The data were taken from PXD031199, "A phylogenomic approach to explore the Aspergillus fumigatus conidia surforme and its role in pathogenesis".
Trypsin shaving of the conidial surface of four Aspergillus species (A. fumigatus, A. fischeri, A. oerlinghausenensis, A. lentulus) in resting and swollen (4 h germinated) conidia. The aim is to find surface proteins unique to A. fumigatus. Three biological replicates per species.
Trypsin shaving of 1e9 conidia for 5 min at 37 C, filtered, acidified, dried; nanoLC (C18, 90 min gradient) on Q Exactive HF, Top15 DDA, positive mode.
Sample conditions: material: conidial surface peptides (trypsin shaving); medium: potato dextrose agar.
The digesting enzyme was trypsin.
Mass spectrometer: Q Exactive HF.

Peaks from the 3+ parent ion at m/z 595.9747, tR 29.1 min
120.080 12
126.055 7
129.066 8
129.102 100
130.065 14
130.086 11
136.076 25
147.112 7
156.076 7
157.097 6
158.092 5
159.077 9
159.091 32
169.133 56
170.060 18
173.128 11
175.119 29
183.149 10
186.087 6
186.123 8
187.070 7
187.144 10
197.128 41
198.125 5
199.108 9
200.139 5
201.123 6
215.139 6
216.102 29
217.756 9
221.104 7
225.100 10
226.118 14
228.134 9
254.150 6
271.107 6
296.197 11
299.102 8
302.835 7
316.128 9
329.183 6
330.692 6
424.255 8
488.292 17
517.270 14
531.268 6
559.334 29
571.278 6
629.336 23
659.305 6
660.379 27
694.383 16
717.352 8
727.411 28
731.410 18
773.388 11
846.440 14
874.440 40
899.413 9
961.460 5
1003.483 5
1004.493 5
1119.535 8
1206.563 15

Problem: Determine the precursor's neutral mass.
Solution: 1784.902 Da, found by subtracting 1.00728 from the m/z and multiplying the difference by 3.

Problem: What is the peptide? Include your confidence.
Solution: {"GVPVVQSSADDATAGQKR": 0.99}

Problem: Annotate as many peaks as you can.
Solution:
a2 129.10
b2 157.10
y1-17 158.09
y1 175.12
b3 254.15
internal VPV 296.20
y6^2 330.69
internal PVVQ 424.26
y4 488.29
y5 559.33
y13-17^2 659.31
y6 660.38
y14^2 717.35
y7 731.41
y8 846.44
y9 961.46
y11 1119.54
y12 1206.56